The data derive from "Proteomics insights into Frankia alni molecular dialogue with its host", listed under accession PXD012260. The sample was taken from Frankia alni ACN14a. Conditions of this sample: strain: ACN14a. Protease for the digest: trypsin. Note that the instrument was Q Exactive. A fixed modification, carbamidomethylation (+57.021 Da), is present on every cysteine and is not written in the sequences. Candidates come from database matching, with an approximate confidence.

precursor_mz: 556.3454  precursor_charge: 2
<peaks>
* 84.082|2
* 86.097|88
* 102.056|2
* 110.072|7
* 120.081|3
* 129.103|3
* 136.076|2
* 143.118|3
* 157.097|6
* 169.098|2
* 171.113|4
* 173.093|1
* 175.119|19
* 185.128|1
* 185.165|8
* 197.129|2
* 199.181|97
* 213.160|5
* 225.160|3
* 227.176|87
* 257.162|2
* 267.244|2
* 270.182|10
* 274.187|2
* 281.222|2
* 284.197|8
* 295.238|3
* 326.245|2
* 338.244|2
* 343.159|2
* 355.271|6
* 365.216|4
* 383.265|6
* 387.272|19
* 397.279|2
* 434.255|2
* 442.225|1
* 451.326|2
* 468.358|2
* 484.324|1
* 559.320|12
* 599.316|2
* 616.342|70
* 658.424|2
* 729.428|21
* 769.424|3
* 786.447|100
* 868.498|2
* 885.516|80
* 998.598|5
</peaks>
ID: LLVGLGGDLVR
ID confidence: 99%
Calculated monoisotopic mass: 1110.6761 Da; Bonds covered: 9 of 10; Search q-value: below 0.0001; Protein's organism: Frankia alni; Order not fixed by the main ion series: G7-D8
Assigned peaks: immonium L/I = 86.097, VG-28 internal = 129.103, GL-28 internal = 143.118, VG internal = 157.097, GL internal = 171.113, y1 = 175.119, LV-28 internal = 185.165, a2 = 199.181, LV internal = 213.160, b2 = 227.176, y2-17 = 257.162, LVG internal = 270.182, y2 = 274.187, b3 = 326.245, LGGD internal = 343.159, a4 = 355.271, y7(2+) = 365.216, b4 = 383.265, y3 = 387.272, y9-18(2+) = 434.255, y5 = 559.320, y6-17 = 599.316, y6 = 616.342, y7 = 729.428, y8-17 = 769.424, y8 = 786.447, y9-17 = 868.498, y9 = 885.516, y10 = 998.598